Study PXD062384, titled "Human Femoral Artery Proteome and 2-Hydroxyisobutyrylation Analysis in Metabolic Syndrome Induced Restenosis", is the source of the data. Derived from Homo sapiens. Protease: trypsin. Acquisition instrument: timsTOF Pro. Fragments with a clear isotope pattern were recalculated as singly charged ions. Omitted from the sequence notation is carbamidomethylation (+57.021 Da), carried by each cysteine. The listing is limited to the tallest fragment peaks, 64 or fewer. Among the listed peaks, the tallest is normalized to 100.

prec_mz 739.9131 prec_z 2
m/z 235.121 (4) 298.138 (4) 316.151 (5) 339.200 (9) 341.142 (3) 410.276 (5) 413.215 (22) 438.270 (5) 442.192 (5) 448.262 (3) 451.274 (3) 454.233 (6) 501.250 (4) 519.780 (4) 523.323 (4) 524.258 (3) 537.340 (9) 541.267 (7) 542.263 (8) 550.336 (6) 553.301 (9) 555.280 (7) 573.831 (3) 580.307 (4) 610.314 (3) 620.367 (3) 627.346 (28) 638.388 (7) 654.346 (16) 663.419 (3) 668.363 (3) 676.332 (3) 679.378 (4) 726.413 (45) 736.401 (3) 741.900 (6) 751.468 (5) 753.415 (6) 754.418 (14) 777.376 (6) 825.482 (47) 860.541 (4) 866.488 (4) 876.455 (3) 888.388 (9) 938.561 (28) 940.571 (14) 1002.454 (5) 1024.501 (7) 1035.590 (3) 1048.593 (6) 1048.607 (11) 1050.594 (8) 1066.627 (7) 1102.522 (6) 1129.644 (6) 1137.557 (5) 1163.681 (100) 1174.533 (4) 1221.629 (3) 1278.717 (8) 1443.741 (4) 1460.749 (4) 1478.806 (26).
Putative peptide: VTDPQLVVTLHEK (near certain)
Modifications: none
Theoretical neutral mass: 1477.8140 Da
Mass error: -1.6 ppm
Share of listed intensity explained: 60%
Cleavages seen: 7 of 12
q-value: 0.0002
Neutral mass: 1477.812 Da
Residues the ladder does not order: V1-T2, P4-Q5, T9-L10, H11-K13
Assigned peaks:
b3-H2O: 298.14
b3: 316.15
y3: 413.22
int PQLV: 438.27
int TDPQ: 442.19
int DPQL: 454.23
int PQLVV: 537.34
b5: 541.27
y10-NH3 2+: 573.83
y5-NH3: 610.31
y5: 627.35
int PQLVVT: 638.39
b6: 654.35
y6: 726.41
b7: 753.42
y7: 825.48
y8: 938.56
b10-H2O: 1048.61
b10: 1066.63
y10: 1163.68
y11: 1278.72